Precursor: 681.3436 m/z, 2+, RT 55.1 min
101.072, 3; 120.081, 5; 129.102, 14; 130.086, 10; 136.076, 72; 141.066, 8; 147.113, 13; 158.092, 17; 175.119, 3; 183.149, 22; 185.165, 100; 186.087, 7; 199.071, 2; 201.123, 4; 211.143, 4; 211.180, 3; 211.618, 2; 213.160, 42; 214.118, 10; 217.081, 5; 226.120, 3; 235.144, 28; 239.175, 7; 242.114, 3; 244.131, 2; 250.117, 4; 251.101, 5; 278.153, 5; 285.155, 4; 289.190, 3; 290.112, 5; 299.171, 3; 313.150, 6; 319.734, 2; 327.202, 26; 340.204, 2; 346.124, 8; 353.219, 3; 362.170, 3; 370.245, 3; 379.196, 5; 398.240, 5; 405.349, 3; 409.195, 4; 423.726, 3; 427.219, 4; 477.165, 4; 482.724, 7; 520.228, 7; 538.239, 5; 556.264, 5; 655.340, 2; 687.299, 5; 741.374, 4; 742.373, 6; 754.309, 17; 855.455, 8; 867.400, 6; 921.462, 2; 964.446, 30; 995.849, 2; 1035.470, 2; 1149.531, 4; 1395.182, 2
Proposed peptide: LVNAPISEEMMK 0.99
Chemical formula: C58H100N14O19S2
Theoretical neutral mass: 1360.6731 Da
Mass error: -0.3 ppm
Matched intensity: 65%
Taxon: Priestia megaterium
Neutral mass: 1360.673 Da
Order taken from the database: L1-V2, S7-E8
Peak assignments:
  147.113 y1
  278.153 y2
  409.195 y3
  538.239 y4
  754.309 y6
  867.400 y7
  964.446 y8
  482.724 y8++
  1035.470 y9
  1149.531 y10
  213.160 b2
  327.202 b3
  398.240 b4
  129.102 y1-H2O
  130.086 y1-NH3
  520.228 y4-H2O
  185.165 a2
  370.245 a4
  158.092 internal NA-CO
  183.149 internal PI-CO
  186.087 internal NA
  199.071 internal SE-H2O
  201.123 internal IS
  211.143 internal PI
  214.118 internal VN
  217.081 internal SE
  285.155 internal VNA
  346.124 internal SEE
  427.219 internal PISE
  477.165 internal SEEM
  556.264 internal PISEE
  687.299 internal PISEEM

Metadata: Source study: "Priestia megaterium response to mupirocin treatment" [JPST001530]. The sample was obtained from Priestia megaterium NBRC 15308 = ATCC 14581. Conditions of this sample: strain: NBRC 15308 (ATCC 14581). Proteolysis: trypsin. What were the spectra measured on? Q Exactive.